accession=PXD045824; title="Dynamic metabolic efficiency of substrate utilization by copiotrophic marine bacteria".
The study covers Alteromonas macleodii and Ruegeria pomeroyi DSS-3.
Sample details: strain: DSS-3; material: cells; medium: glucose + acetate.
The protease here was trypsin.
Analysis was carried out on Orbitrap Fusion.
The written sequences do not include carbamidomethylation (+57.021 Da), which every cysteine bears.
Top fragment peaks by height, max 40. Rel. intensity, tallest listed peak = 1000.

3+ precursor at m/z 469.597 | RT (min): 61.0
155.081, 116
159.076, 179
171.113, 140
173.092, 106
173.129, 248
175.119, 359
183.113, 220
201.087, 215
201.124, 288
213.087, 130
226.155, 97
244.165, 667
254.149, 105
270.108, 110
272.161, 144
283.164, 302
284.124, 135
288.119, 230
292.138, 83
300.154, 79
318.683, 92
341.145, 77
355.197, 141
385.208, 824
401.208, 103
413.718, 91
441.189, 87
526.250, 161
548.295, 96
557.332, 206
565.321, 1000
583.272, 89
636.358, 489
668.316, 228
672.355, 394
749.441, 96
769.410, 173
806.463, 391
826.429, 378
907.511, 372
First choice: LSAEVTGIAPGHVR
How sure: confident
Mods: none | Elemental formula: C61H103N19O19 | Intensity explained: 65% | Backbone bonds with an ion: 9 of 13 | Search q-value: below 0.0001
Explained peaks:
y_1 175.119
y_5 565.321
y_5 2+ 283.164
y_6 636.358
y_6 2+ 318.683
y_7 749.441
y_8 806.463
y_9 907.511
b_2 201.124
b_3 272.161
b_4 401.208
y_5-NH3 548.295
b_2-H2O 183.113
b_3-H2O 254.149
a_2 173.129
a_3 244.165
internal PG 155.081
internal SA 159.076
internal AE-CO 173.092
internal AE 201.087
internal SAE-H2O 270.108
internal SAE 288.119
internal PGH 292.138
internal AEV 300.154
Further peaks fit a co-eluting peptide: LGPDALEPK, 2+, precursor 470.26. Ions: b_2 171.113, y_5 557.332, y_6 672.355, y_7 769.410, y_8 826.429